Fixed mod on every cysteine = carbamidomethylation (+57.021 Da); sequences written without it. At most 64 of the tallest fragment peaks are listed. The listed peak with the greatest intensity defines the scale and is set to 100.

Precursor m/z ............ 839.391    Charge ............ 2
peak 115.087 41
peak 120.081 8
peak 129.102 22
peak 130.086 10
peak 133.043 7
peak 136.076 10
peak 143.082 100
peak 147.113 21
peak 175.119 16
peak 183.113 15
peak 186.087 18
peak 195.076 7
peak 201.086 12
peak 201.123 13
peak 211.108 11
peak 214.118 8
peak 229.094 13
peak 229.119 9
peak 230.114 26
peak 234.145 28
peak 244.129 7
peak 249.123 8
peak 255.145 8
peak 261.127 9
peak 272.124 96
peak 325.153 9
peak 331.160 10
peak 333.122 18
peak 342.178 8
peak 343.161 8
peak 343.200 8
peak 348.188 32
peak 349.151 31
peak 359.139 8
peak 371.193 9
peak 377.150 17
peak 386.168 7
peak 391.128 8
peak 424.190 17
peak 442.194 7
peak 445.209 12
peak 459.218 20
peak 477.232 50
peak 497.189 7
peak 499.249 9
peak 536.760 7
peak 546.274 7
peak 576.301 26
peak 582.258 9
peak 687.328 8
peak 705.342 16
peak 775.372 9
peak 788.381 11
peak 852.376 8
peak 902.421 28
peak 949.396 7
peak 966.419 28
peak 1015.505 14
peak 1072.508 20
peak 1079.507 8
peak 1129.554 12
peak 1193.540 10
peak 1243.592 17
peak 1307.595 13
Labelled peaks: 147.113 = y1; 234.145 = y2; 348.188 = y3; 477.232 = y4; 576.301 = y5; 705.342 = y6; 852.376 = y7; 966.419 = y8; 1079.507 = y9; 1193.540 = y10; 1307.595 = y11; 143.082 = b2; 272.124 = b3; 371.193 = b4; 129.102 = y1-H2O; 130.086 = y1-NH3; 331.160 = y3-NH3; 459.218 = y4-H2O; 687.328 = y6-H2O; 788.381 = y7-CH4SO; 902.421 = y8-CH4SO; 949.396 = y8-NH3; 1015.505 = y9-CH4SO; 1129.554 = y10-CH4SO; 1243.592 = y11-CH4SO; 582.258 = b6-NH3; 115.087 = a2; 244.129 = a3; 343.200 = a4; 201.086 = internal-AE; 201.123 = internal-EV-CO; 211.108 = internal-EV-H2O; 214.118 = internal-VN; 229.094 = internal-NN; 229.119 = internal-EV; 325.153 = internal-EVN-H2O; 342.178 = internal-NNL; 343.161 = internal-EVN; 391.128 = internal-NM[+15.9949]E
Candidates, best first:
* AAEVNNLNM[+15.9949]EVENSK	near certain
Mods: oxidation on M9 | Formula: C67H112N20O28S | Monoisotopic mass: 1676.7676 Da | Cleavages seen: 13 of 14 | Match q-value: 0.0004

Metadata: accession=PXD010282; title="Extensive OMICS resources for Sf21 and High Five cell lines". The study's record names Spodoptera frugiperda and Trichoplusia ni. The sample: strain: Sf21; material: cells; extract: tryptic peptides, high pH reversed-phase prefractionated; method: MaxQuant Andromeda peak list, HCD FTMS. Digestion was done with trypsin. These are deconvoluted peaks, so an ion of higher charge, the precursor included, can appear at its 1+ m/z.